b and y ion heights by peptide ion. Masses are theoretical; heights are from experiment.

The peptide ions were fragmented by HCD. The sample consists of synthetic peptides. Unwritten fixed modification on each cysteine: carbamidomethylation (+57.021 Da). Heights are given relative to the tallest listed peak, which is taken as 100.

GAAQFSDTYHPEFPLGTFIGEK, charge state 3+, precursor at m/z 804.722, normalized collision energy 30
129.066 Th / 36 b2,
147.113 Th / 20 y1,
200.103 Th / 97 b3,
328.162 Th / 25 b4,
333.177 Th / 25 y3,
446.261 Th / 14 y4,
475.230 Th / 8 b5,
481.271 Th / 7 y9++,
593.329 Th / 6 y5,
667.853 Th / 5 y12++,
694.377 Th / 7 y6,
736.383 Th / 30 y13++,
751.398 Th / 13 y7,
864.483 Th / 10 y8,
868.438 Th / 14 y15++,
925.952 Th / 20 y16++,
961.535 Th / 36 y9,
969.468 Th / 69 y17++,
1043.002 Th / 100 y18++,
1107.031 Th / 11 y19++,
1108.604 Th / 9 y10,
1334.699 Th / 68 y12,
1471.758 Th / 7 y13

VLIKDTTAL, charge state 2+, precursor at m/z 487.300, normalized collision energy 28
132.102 Th / 70 y1,
203.139 Th / 29 y2,
213.160 Th / 45 b2,
326.244 Th / 2 b3,
421.753 Th / 3 b8++,
437.766 Th / 2 y8++,
569.366 Th / 4 b5,
648.356 Th / 21 y6,
670.413 Th / 6 b6,
761.440 Th / 100 y7,
771.461 Th / 28 b7,
842.498 Th / 42 b8,
874.524 Th / 15 y8

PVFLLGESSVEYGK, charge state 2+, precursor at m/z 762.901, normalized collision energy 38
147.113 Th / 23 y1,
197.128 Th / 100 b2,
204.134 Th / 25 y2,
344.197 Th / 75 b3,
367.198 Th / 33 y3,
457.281 Th / 18 b4,
478.222 Th / 10 y9++,
496.240 Th / 25 y4,
595.309 Th / 7 y5,
682.341 Th / 9 y6,
769.373 Th / 12 y7,
898.415 Th / 3 y8,
955.437 Th / 22 y9,
1068.521 Th / 13 y10,
1181.605 Th / 5 y11,
1328.673 Th / 5 y12

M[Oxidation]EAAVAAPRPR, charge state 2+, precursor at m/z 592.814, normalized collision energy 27
175.119 Th / 17 y1,
272.172 Th / 30 y2,
277.085 Th / 35 b2,
348.122 Th / 48 b3,
419.159 Th / 43 b4,
419.256 Th / 13 y8++,
454.775 Th / 100 y9++,
518.228 Th / 21 b5,
525.326 Th / 48 y4,
589.265 Th / 8 b6,
596.363 Th / 31 y5,
667.400 Th / 74 y6,
766.468 Th / 28 y7,
837.505 Th / 39 y8,
908.542 Th / 19 y9,
913.456 Th / 18 b9

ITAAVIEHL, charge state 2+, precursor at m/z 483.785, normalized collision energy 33
132.102 Th / 19 y1,
215.139 Th / 34 b2,
269.161 Th / 100 y2,
286.176 Th / 4 b3,
357.213 Th / 5 b4,
398.203 Th / 46 y3,
456.282 Th / 6 b5,
511.287 Th / 40 y4,
610.356 Th / 27 y5,
681.393 Th / 34 y6,
752.430 Th / 58 y7,
835.467 Th / 7 b8,
853.478 Th / 36 y8

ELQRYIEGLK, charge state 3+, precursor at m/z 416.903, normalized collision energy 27
147.113 Th / 41 y1,
223.634 Th / 1 y4++,
243.134 Th / 4 b2,
260.197 Th / 10 y2,
280.176 Th / 1 y5++,
317.218 Th / 47 y3,
345.682 Th / 1 b5++,
439.758 Th / 69 y7++,
446.261 Th / 100 y4,
503.788 Th / 72 y8++,
527.294 Th / 2 b4,
559.345 Th / 21 y5,
560.330 Th / 17 y9++,
690.357 Th / 7 b5,
722.408 Th / 8 y6,
803.441 Th / 1 b6,
989.505 Th / 1 b8

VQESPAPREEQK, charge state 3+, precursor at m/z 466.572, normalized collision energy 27
147.113 Th / 4 y1,
228.134 Th / 27 b2,
275.171 Th / 7 y2,
357.177 Th / 3 b3,
393.709 Th / 3 y6++,
404.214 Th / 1 y3,
429.227 Th / 3 y7++,
477.754 Th / 45 y8++,
521.270 Th / 35 y9++,
562.273 Th / 1 b10++,
585.791 Th / 100 y10++,
649.820 Th / 32 y11++,
786.410 Th / 8 y6,
857.448 Th / 2 y7,
954.500 Th / 8 y8,
1041.532 Th / 2 y9

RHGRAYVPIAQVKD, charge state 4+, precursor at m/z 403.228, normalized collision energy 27
134.045 Th / 10 y1,
262.140 Th / 9 y2,
361.208 Th / 5 y3,
371.199 Th / 9 b6++,
385.724 Th / 2 y7++,
420.733 Th / 100 b7++,
469.259 Th / 4 b8++,
489.267 Th / 4 y4,
525.801 Th / 14 b9++,
560.304 Th / 16 y5,
561.320 Th / 8 b10++,
673.388 Th / 3 y6